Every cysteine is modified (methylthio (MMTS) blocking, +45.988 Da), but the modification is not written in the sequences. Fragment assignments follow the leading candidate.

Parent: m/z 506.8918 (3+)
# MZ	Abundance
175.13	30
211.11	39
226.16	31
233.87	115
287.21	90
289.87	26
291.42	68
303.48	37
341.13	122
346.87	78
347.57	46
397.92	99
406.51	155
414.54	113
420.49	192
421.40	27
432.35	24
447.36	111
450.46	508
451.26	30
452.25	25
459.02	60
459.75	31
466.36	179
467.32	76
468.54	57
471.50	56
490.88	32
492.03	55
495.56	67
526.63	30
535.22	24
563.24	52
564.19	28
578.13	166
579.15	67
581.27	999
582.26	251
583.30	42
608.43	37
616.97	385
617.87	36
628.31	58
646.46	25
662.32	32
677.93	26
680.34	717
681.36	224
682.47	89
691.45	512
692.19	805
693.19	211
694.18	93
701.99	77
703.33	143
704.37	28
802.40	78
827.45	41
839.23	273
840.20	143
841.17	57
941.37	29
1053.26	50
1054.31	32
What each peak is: 175.13 is y1, 233.87 is y3^2, 341.13 is y5^2, 414.54 is y6^2, 420.49 is b6^2, 466.36 is y3, 467.32 is y3 M+1, 535.22 is y8^2, 563.24 is y4-H2O, 578.13 is b4, 579.15 is b4 M+1, 581.27 is y4, 582.26 is y4 M+1, 616.97 is y9^2, 662.32 is y5-H2O, 680.34 is y5, 681.36 is y5 M+1, 691.45 is y10^2, 692.19 is b5, 693.19 is b5 M+1, 827.45 is y6, 839.23 is b6, 840.20 is b6 M+1, 941.37 is y7
Suggested sequence: HCYQNFVDYKR
Reliability: 0.99
Modified residues: only the fixed ones | Molecular formula: C67H95N19O18S2 | Calculated mass: 1517.6544 Da | Error: -0.5 ppm | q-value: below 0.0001 | Protein: Cytochrome c oxidase subunit (BEMITA_LOCUS4283, A0A9P0A614)

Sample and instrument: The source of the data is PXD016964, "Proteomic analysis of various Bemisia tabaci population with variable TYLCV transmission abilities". The sample derives from Bemisia tabaci. Conditions of this sample: material: whole adult insects; medium: cotton seedlings. The peptides come from proteins digested with trypsin. Instrument | LTQ Orbitrap Velos. Expect fragment mass errors of up to 0.5 m/z.